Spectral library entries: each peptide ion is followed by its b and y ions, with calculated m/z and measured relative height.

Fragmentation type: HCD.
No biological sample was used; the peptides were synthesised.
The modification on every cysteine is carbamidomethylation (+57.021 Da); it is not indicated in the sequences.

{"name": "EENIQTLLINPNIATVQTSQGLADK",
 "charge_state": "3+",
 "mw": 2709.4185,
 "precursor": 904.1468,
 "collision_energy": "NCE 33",
 "MZ": [147.113, 259.092, 262.140, 333.177, 373.135, 486.219, 503.282, 631.341, 715.326, 718.373, 771.910, 819.421, 828.410, 941.494, 947.479, 1046.548, 1147.595, 1218.632, 1331.717, 1445.759, 1542.812, 1656.855],
 "int": [0.442, 0.178, 0.197, 0.291, 0.502, 0.204, 0.375, 0.109, 0.097, 1.000, 0.188, 0.607, 0.202, 0.240, 0.767, 0.759, 0.735, 0.790, 0.308, 0.088, 0.259, 0.101],
 "ann": ["y1", "b2", "y2", "y3", "b3", "b4", "y5", "y6", "b6", "y7", "y15^2", "y8", "b7", "b8", "y9", "y10", "y11", "y12", "y13", "y14", "y15", "y16"]}

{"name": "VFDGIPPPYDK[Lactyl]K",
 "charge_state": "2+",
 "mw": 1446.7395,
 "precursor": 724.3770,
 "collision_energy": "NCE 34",
 "MZ": [147.113, 247.144, 347.229, 362.171, 410.216, 419.193, 458.742, 462.256, 532.277, 625.319, 722.372, 819.425, 916.477, 1201.610],
 "int": [0.050, 0.274, 0.073, 0.065, 0.065, 0.161, 0.088, 0.033, 0.031, 0.016, 0.186, 0.355, 1.000, 0.009],
 "ann": ["y1", "b2", "y2", "b3", "y6^2", "b4", "y7^2", "y3", "b5", "y4", "y5", "y6", "y7", "y10"]}

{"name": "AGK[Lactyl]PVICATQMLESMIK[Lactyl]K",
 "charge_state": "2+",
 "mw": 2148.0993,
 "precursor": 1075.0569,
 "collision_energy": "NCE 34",
 "MZ": [129.066, 147.113, 329.182, 347.229, 426.235, 460.313, 525.303, 591.353, 638.387, 678.385, 807.428, 920.512, 1051.553, 1179.611, 1280.659, 1351.696],
 "int": [0.043, 0.053, 1.000, 0.409, 0.073, 0.118, 0.171, 0.089, 0.050, 0.217, 0.147, 0.128, 0.173, 0.045, 0.210, 0.158],
 "ann": ["b2", "y1", "b3", "y2", "b4", "y3", "b5", "y4", "b6", "y5", "y6", "y7", "y8", "y9", "y10", "y11"]}

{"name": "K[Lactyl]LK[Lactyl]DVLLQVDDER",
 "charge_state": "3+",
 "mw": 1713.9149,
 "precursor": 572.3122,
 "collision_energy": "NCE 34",
 "MZ": [175.119, 304.162, 314.207, 419.188, 421.255, 514.324, 534.215, 629.350, 633.284, 728.419, 761.342, 841.503, 874.427],
 "int": [0.667, 1.000, 0.205, 0.263, 0.054, 0.212, 0.593, 0.475, 0.803, 0.521, 0.671, 0.307, 0.320],
 "ann": ["y1", "y2", "b2", "y3", "b6^2", "b3", "y4", "b4", "y5", "b5", "y6", "b6", "y7"]}

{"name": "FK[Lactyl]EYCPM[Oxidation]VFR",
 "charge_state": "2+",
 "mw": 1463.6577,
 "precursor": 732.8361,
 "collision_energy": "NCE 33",
 "MZ": [175.119, 322.187, 348.192, 421.256, 477.234, 665.344],
 "int": [0.422, 0.216, 1.000, 0.088, 0.593, 0.624],
 "ann": ["y1", "y2", "b2", "y3", "b3", "y5"]}

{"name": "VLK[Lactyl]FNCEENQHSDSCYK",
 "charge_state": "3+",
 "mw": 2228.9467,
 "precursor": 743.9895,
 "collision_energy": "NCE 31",
 "MZ": [147.113, 213.160, 310.176, 413.276, 512.711, 546.755, 560.344, 603.777, 672.266, 698.775, 779.851, 835.812, 1670.617],
 "int": [0.659, 0.383, 0.313, 1.000, 0.051, 0.030, 0.184, 0.009, 0.009, 0.035, 0.247, 0.375, 0.122],
 "ann": ["y1", "b2", "y2", "b3", "y8^2", "b8^2", "b4", "b9^2", "y5", "y11^2", "b12^2", "y13^2", "y13"]}

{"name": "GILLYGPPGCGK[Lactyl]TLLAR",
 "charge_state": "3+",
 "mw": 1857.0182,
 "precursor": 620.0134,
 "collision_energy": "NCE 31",
 "MZ": [171.113, 175.119, 246.156, 284.197, 287.190, 359.240, 387.248, 397.281, 472.324, 573.372, 617.366, 649.848, 773.488, 787.922, 806.942, 830.509, 868.493, 1047.562, 1085.545, 1298.688],
 "int": [0.224, 0.227, 0.076, 0.430, 0.033, 0.160, 0.058, 0.042, 0.113, 0.564, 0.009, 1.000, 0.089, 0.008, 0.010, 0.143, 0.054, 0.027, 0.025, 0.007],
 "ann": ["b2", "y1", "y2", "b3", "y5^2", "y3", "y6^2", "b4", "y4", "y5", "b6", "y12^2", "y6", "y14^2", "b15^2", "y7", "b9", "y9", "b11", "y12"]}

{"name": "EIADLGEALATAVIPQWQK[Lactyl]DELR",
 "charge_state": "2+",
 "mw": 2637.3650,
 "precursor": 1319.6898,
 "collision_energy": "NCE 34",
 "MZ": [175.119, 243.134, 288.203, 314.171, 417.246, 429.198, 542.282, 599.304, 728.346, 732.389, 799.383, 860.447, 912.467, 1046.526, 1271.638, 1384.722, 1483.790, 1554.828, 1655.875, 1726.912, 1839.996, 1911.033],
 "int": [0.108, 0.042, 0.044, 0.027, 0.073, 0.080, 0.025, 0.039, 0.028, 0.044, 0.093, 0.024, 0.047, 0.027, 1.000, 0.272, 0.163, 0.128, 0.151, 0.096, 0.046, 0.036],
 "ann": ["y1", "b2", "y2", "b3", "y3", "b4", "b5", "b6", "b7", "y5", "b8", "y6", "b9", "y7", "y9", "y10", "y11", "y12", "y13", "y14", "y15", "y16"]}